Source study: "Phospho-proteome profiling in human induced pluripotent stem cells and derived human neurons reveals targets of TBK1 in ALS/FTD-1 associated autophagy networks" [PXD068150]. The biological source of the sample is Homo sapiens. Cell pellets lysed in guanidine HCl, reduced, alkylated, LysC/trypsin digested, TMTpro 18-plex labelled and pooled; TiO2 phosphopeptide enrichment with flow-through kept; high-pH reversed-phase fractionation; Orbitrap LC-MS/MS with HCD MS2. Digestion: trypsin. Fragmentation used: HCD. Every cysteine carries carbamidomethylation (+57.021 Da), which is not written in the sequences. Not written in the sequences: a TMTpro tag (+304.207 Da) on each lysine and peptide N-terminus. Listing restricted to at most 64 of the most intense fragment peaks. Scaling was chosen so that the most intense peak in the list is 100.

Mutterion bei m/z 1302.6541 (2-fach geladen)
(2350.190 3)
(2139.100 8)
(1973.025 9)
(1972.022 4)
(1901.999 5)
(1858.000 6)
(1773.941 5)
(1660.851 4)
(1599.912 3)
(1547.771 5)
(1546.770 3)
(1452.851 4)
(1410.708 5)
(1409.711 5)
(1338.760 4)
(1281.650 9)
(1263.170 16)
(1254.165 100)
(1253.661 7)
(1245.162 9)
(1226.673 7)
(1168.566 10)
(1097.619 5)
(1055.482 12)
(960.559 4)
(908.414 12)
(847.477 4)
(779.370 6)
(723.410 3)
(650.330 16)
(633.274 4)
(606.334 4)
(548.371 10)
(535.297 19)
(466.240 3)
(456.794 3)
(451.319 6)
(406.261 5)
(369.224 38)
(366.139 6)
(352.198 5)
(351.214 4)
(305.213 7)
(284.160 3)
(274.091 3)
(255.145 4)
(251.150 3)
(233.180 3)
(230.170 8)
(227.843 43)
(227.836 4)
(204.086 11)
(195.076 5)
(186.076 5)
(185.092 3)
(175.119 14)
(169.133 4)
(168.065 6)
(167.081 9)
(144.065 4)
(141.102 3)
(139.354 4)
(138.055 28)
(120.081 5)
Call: TEDEEFLIQHLLQAPS[Phospho]PPR, probability 0.99
Elemental formula: C107[13C]7H180N27[15N]2O38P
Mass error: -0.8 ppm
Share of listed intensity explained: 35%
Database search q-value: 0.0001
Taxon: Homo sapiens
Observed mass: 2603.294 Da
Order taken from the database: E2-D3, L11-A14, P15-S16
Labelled peaks: 369.22 -> y3 | 650.33 -> b3 | 175.12 -> y1 | 1055.48 -> b6 | 908.41 -> b5 | 1168.57 -> b7 | 1281.65 -> b8 | 1253.66 -> parent-H3PO4++ | 305.21 -> intact tag | 779.37 -> b4 | 406.26 -> b1 | 1410.71 -> b9 isotope | 1097.62 -> y10-H3PO4 | 120.08 -> immonium F | 1547.77 -> b10 isotope | 1409.71 -> b9 | 352.20 -> y3-NH3 | 351.21 -> y3-H2O | 606.33 -> y6-H3PO4 | 633.27 -> y5 | 1338.76 -> y12-H3PO4 | 960.56 -> y9-H3PO4 | 847.48 -> y8-H3PO4 | 1972.02 -> b14 | 255.15 -> y2-NH3 | 1546.77 -> b10